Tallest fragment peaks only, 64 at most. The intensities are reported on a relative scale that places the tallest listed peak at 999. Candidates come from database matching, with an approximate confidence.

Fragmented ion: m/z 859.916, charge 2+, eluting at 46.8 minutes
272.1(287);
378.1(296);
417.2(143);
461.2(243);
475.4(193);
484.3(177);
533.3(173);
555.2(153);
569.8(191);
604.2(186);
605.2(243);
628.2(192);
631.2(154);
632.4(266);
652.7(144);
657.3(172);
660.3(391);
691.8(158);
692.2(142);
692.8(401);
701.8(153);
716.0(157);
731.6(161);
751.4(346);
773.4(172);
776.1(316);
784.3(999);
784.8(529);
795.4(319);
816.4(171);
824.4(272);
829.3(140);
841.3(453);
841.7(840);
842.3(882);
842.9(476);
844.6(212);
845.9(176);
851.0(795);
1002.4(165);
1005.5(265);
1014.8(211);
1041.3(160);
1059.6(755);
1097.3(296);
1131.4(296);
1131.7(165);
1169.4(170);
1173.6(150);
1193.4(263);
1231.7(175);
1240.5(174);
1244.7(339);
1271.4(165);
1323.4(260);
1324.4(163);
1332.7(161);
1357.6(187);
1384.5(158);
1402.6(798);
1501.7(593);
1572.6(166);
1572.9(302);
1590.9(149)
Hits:
1. APMSTGDREGELSAVAK 0.99
Theoretical neutral mass: 1717.8305 Da | Share of listed intensity explained: 31% | Bond coverage: 11 of 16 | Source protein: PGG domain-containing protein (AB1Y20_016345, A0AB34ICH5) | Species: Prymnesium parvum
Labelled peaks: 1402.6 b14 | 851.0 p-H2O++ | 1059.6 y10 | 1501.7 b15 | 660.3 b7 | 751.4 b15++ | 776.1 y15++ | 1131.4 b11 | 272.1 a3 | 824.4 y16++ | 475.4 y5 | 1231.7 y12 | 816.4 b8 | 1002.4 b10 | 1332.7 y13

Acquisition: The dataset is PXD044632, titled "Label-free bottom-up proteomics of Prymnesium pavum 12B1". The sample analysed here came from Prymnesium parvum. The peptides come from proteins digested with trypsin. Note that the data were acquired on Orbitrap Fusion with CID fragmentation. Expect fragment mass errors of up to 0.5 m/z.